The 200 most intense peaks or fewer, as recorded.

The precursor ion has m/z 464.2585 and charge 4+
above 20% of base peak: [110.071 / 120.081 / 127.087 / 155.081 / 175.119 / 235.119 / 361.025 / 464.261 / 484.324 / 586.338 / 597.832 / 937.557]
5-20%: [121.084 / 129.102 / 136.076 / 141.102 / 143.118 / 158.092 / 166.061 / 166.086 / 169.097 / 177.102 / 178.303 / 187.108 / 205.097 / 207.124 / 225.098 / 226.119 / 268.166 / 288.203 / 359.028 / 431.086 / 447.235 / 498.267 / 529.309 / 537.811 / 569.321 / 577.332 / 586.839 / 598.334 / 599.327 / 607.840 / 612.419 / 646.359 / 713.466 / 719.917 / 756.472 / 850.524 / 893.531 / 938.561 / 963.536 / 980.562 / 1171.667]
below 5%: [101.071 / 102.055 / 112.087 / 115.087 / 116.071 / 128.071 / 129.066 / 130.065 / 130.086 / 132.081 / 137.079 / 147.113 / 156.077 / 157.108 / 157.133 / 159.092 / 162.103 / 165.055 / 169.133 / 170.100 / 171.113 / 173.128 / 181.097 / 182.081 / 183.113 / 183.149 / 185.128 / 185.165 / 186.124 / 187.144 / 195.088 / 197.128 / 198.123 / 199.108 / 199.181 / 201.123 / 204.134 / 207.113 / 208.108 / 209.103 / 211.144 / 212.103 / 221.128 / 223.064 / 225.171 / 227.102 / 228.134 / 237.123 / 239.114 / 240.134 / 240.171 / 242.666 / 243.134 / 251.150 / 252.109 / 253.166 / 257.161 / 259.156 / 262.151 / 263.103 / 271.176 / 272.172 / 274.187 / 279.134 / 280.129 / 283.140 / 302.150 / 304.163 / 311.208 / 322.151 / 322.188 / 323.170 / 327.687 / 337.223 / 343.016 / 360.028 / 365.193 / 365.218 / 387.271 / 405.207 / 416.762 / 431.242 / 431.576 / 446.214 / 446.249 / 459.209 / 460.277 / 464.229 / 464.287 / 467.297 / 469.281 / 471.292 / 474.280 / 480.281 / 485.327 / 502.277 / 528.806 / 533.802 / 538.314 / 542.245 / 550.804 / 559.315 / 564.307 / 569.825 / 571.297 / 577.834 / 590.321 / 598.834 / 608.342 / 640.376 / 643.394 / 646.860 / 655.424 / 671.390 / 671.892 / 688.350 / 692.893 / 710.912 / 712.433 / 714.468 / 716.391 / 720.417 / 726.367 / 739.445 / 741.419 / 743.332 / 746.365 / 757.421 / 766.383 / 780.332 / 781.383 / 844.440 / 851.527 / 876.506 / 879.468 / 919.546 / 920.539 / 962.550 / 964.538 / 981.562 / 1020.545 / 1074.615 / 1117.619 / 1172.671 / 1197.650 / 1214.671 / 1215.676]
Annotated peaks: no ion series assigned
Best candidate: not identified
Precursor neutral mass: 1853.005 Da

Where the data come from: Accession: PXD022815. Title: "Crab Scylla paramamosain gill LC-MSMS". Organism of origin: Scylla paramamosain. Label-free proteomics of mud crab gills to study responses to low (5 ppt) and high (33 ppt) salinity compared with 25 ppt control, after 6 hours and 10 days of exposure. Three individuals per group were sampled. The protease here was trypsin. Instrument: Orbitrap Fusion Lumos; fragmentation: HCD.